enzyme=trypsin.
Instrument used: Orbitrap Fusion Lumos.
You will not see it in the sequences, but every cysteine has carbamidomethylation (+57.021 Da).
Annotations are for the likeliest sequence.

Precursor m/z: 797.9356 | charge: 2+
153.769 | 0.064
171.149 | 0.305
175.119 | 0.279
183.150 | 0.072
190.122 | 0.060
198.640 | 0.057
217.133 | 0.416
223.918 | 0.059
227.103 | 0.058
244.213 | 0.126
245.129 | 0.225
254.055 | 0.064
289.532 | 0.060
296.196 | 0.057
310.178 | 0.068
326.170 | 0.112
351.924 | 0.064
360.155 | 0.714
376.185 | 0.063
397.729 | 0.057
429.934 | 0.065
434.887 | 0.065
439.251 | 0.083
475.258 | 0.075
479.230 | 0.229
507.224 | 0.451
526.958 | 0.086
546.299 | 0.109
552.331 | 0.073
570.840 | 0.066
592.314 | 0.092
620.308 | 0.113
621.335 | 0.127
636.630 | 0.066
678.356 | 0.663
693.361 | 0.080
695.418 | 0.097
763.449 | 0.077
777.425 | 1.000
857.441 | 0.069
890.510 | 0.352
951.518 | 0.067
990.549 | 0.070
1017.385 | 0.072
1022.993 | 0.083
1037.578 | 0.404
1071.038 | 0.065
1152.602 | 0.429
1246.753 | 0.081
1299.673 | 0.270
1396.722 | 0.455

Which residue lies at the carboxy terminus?
R (arginine).

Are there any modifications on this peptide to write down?
No, there is none to report.

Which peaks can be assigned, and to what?
175.119 is y1, 621.335 is y5, 678.356 is y6, 777.425 is y7, 890.510 is y8, 1037.578 is y9, 1152.602 is y10, 1299.673 is y11, 1396.722 is y12, 296.196 is b3, 546.299 is y4-H2O, 171.149 is a2, 217.133 is internal PF-CO, 245.129 is internal PF, 360.155 is internal PFD, 376.185 is internal DFI, 475.258 is internal DFIV, 507.224 is internal PFDF, 620.308 is internal PFDFI

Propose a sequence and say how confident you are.
#1 VVPFDFIVGGEFLR 0.99

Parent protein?
Ribosome biogenesis protein WDR12 homolog (EHI_118030, C4LYY7), residues 48 to 61.

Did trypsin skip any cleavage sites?
None present.

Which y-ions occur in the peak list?
y1, y5, y6, y7, y8, y9, y10, y11 and y12.